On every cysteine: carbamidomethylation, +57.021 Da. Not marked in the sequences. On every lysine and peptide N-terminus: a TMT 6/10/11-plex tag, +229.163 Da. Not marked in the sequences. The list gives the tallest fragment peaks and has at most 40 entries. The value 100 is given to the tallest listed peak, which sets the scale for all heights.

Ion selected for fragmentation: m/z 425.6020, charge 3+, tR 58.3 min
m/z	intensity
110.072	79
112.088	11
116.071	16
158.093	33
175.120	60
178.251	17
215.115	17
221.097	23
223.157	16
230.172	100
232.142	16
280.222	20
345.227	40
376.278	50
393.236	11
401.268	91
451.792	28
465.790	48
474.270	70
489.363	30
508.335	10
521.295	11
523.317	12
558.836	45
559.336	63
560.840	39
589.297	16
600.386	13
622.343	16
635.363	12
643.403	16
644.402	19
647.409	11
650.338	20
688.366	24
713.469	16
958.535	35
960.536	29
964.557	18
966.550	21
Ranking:
1) KVDELGR - 0.99
Monoisotopic mass: 1273.7760 Da | Precursor mass error: +6.4 ppm | Matched intensity: 43% | Cleavages seen: 6 of 6 | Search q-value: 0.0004 | From protein: Transcriptional regulator, AbrB family (Dhaf_0065, B8FY29) | Precursor neutral mass: 1273.784 Da
Assignments:
imm(R-NH3): 112.088
y1-NH3: 158.093
y1: 175.120
y2-NH3: 215.115
whole tag: 230.172
y2: 232.142
y3: 345.227
b3++: 401.268
b4++: 465.790
y4: 474.270
y5: 589.297
y6: 688.366

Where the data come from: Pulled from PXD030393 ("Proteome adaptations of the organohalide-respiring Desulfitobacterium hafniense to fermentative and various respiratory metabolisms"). The sample was obtained from Desulfitobacterium hafniense DCB-2. Conditions of this sample: strain: DCB-2; material: cells; extract: OFF-Gel peptide fraction; fraction: 09. The proteins underwent trypsin digestion. Mass spectrometer: Orbitrap Fusion Lumos. Fragmentation method: HCD.